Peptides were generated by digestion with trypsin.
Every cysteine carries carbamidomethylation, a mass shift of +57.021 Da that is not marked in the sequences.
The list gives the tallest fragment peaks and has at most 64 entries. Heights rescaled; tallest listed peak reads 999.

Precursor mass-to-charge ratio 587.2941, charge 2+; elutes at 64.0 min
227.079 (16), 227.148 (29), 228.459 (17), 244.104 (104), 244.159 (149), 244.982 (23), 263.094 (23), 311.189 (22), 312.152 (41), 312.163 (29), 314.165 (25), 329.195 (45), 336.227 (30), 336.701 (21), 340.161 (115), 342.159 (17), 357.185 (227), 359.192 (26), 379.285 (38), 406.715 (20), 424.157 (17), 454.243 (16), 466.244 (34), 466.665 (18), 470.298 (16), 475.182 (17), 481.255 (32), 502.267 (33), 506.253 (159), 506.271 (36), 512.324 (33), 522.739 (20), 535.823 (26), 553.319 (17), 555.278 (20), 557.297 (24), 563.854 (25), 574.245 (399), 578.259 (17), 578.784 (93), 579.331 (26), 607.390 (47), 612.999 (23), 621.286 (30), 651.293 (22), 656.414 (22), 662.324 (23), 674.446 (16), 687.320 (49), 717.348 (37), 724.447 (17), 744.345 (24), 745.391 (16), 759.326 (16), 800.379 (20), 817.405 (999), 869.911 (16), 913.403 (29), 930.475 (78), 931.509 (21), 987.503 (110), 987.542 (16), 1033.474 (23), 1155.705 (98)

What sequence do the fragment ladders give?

Precursor m/z = 587.2941, charge = 2+, neutral mass = 1172.574 Da.

y ladder, starting at 19.018 for water plus a proton, read from the C-terminus:
y2 244.159: +225.141 = a gap that could be K + P
y3 359.192: +115.033 = D
y4 506.253: +147.061 = F
y5 621.286: +115.033 = D
y7 817.405: +196.119 = a gap that could be P + V
y8 930.475: +113.070 = L/I
y9 987.503: +57.028 = G
MH+ - last y ion: 186.08 = W

b series, read from the N-terminus, starting from a proton (1.007):
b2 244.104: +243.097 = a gap that could be D + Q, or E + N, or G + W
b3 357.185: +113.081 = L/I
b4 454.243: +97.058 = P
b5 553.319: +99.076 = V

That gives WGLPVDFD[gap 225.141]; these steps do not settle the rest. Mass does not tell L from I, so L stands for either.

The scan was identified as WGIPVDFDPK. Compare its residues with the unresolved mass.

225.141 Da is PK, whose residues add up to 225.148.
The whole peptide comes to 1172.587 Da, against 1172.574 measured.

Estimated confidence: very strong, 99%
Fragment assignments:
m/z 244.104: b2
m/z 244.159: y2
m/z 312.152: PVD internal
m/z 329.195: a3
m/z 342.159: y3-NH3
m/z 357.185: b3
m/z 359.192: y3
m/z 454.243: b4
m/z 475.182: DFDP internal
m/z 506.253: y4
m/z 553.319: b5
m/z 574.245: PVDFD internal
m/z 578.784: precursor-NH3++
m/z 621.286: y5
m/z 800.379: y7-NH3
m/z 817.405: y7
m/z 930.475: y8
m/z 987.503: y9